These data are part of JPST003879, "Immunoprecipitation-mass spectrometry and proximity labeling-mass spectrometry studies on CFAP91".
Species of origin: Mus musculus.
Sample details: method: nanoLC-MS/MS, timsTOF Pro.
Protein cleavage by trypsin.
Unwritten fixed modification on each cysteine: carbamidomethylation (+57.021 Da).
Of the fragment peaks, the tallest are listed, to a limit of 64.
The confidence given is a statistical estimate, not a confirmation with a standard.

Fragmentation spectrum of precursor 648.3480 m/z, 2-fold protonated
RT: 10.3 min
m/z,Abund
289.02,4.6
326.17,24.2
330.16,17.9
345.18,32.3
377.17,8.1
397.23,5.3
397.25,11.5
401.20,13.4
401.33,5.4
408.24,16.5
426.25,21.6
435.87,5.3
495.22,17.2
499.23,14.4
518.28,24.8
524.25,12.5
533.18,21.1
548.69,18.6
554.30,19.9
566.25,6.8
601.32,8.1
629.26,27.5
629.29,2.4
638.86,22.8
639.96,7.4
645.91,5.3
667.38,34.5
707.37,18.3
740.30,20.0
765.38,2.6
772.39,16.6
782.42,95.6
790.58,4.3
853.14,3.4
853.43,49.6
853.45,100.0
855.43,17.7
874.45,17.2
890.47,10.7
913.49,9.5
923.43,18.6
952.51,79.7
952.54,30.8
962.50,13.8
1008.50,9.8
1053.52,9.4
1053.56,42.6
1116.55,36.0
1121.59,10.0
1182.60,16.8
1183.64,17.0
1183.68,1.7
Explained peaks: 554.30 -> y4, 667.38 -> y5 +I, 782.42 -> y6 +D, 853.45 -> y7 +A, 952.51 -> y8 +V, 1053.56 -> y9 +T, 1182.60 -> y10 +E, 1008.50 -> b9, 1121.59 -> b10 +L, 408.24 -> y3-NH3, 765.38 -> y6-NH3, 518.28 -> y9-H2O^2, 326.17 -> b3-H2O, 853.43 -> b8-H2O, 330.16 -> int. ETV, 495.22 -> int. DIEH
Proposed peptide: LETVADIEHLR (prob. 99%)
Precursor error: -5.1 ppm; Share of listed intensity explained: 53%; Bond coverage: 9 of 10; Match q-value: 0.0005; Species: Mus musculus; Order not fixed by the main ion series: E8-H9